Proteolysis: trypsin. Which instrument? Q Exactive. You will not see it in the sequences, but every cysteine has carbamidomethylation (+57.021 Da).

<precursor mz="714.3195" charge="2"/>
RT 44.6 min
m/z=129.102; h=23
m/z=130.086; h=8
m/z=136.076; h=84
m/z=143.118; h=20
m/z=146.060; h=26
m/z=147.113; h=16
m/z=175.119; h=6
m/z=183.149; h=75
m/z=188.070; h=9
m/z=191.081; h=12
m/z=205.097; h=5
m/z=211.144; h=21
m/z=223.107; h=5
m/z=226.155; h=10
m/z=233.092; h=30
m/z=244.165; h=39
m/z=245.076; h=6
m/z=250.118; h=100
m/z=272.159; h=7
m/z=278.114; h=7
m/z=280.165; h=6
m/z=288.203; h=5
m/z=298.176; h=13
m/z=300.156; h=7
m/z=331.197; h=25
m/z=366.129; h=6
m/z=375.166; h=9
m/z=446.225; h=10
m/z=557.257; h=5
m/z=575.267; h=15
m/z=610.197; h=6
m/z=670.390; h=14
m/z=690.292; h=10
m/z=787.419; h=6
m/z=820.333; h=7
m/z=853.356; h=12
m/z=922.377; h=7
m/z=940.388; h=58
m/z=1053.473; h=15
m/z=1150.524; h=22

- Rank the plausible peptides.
    NYPISYDEDSPK: 99%

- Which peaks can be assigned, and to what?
  250.12: a2, 136.08: Imm-Y, 183.15: internal PI-CO, 940.39: y8, 244.17: y2, 331.20: y3, 129.10: y1-H2O, 1150.52: y10, 211.14: internal PI, 147.11: y1, 575.27: y5, 1053.47: y9, 298.18: internal PIS, 446.23: y4, 690.29: y6, 226.16: y2-H2O, 375.17: b3, 130.09: y1-NH3, 922.38: y8-H2O, 278.11: b2, 280.17: internal PIS-H2O, 366.13: internal SYD, 245.08: internal DE, 557.26: y5-H2O

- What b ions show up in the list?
  b2 and b3.

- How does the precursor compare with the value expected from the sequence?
  The error is -0.6 ppm relative to the theoretical m/z of 714.3199.